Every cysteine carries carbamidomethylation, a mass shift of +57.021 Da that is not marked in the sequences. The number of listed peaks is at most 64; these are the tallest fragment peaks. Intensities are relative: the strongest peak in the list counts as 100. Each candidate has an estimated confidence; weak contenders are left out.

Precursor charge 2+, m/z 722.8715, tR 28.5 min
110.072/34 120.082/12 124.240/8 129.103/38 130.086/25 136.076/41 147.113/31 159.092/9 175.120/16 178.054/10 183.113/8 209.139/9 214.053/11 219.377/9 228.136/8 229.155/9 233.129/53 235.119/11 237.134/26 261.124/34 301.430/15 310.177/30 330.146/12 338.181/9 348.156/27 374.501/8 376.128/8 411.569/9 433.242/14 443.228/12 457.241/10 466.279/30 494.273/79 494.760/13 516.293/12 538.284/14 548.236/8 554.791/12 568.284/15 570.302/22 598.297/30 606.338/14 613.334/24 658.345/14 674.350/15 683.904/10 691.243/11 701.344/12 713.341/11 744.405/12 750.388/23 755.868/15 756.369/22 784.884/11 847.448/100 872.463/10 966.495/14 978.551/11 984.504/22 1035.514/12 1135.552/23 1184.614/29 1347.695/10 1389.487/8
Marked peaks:
147.113 y1 +K
310.177 y2 +Y
457.241 y3 +F
613.334 y5 +GV
750.388 y6 +H
847.448 y7 +P
984.504 y8 +H
1184.614 y10 +SL
1347.695 y11 +Y
674.350 y11(2+)
261.124 b2 +PY
348.156 b3 +S
598.297 b5 +LH
494.760 b9(2+)
1135.552 b10 +F
568.284 b10(2+)
129.103 y1-H2O
130.086 y1-NH3
330.146 b3-H2O
443.228 b4-H2O
233.129 a2
570.302 a5
235.119 int. HP
338.181 int. SLH
701.344 int. PHGVFY
110.072 imm. H
120.082 imm. F
136.076 imm. Y
Proposed sequence: PYSLHPHGVFYK
Reliability: almost certain
Modifications: none; Theoretical neutral mass: 1443.7299 Da; Error: -1.0 ppm; Share of listed intensity explained: 59%; Bonds covered: 10 of 11; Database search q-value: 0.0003; From protein: ferroxidase (hephl1a, X1WD76); Taxon: Danio rerio; Measured neutral mass: 1443.728 Da; Order taken from the database: G8-V9

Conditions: The analysed material came from Danio rerio. Experimental condition: material: gastrointestinal tract. The protease here was trypsin. Fragmentation by HCD; spectra measured on Q Exactive HF.